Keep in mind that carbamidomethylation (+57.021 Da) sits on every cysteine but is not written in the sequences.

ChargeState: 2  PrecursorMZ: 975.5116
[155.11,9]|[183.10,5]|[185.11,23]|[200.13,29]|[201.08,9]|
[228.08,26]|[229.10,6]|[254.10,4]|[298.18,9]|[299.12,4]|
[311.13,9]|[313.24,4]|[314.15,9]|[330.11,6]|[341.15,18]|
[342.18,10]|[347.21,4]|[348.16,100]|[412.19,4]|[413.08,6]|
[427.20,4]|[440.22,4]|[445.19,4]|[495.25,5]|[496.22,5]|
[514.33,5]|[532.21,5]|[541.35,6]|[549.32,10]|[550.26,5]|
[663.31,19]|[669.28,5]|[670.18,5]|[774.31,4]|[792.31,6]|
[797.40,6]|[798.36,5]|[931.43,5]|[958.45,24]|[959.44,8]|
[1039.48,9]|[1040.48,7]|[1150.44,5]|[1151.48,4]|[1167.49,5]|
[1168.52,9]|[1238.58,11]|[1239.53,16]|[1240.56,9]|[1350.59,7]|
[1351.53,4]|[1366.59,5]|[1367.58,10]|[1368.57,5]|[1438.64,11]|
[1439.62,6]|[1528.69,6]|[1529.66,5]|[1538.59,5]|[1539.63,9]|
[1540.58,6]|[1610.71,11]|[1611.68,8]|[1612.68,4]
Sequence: NLIATAQAQNQQQTEGVK(+8)
Confidence in the match: near certain
Modified residues: a heavy SILAC label on K18
Elemental formula: C74[13C]6H136N24[15N]2O30
Calculated mass: 1949.0058 Da
Mass error: +1.5 ppm
Matched intensity: 30%
Source protein: STAGA complex 65 subunit gamma (SUPT7L, O94864)
Residues: 78-95
Taxon: Homo sapiens
Residues the ladder does not order: N1-L2, T5-A6, N10-Q11
Explained peaks: 155.11 -> y1, 254.10 -> y2, 311.13 -> y3, 440.22 -> y4, 541.35 -> y5, 669.28 -> y6, 797.40 -> y7, 1039.48 -> y9, 1167.49 -> y10, 1238.58 -> y11, 1366.59 -> y12, 1538.59 -> y14, 228.08 -> b2, 341.15 -> b3, 412.19 -> b4, 1150.44 -> y10-NH3, 495.25 -> b5-H2O, 496.22 -> b5-NH3, 200.13 -> a2, 313.24 -> a3, 1040.48 -> y9 isotope, 1151.48 -> y10-NH3 isotope

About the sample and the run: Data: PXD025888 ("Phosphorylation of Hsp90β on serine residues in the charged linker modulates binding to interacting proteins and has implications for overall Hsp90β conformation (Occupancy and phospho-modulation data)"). The sample was obtained from Homo sapiens. Spectra were acquired on Orbitrap Fusion. Fragment masses are of low resolution, good to about 0.5 m/z.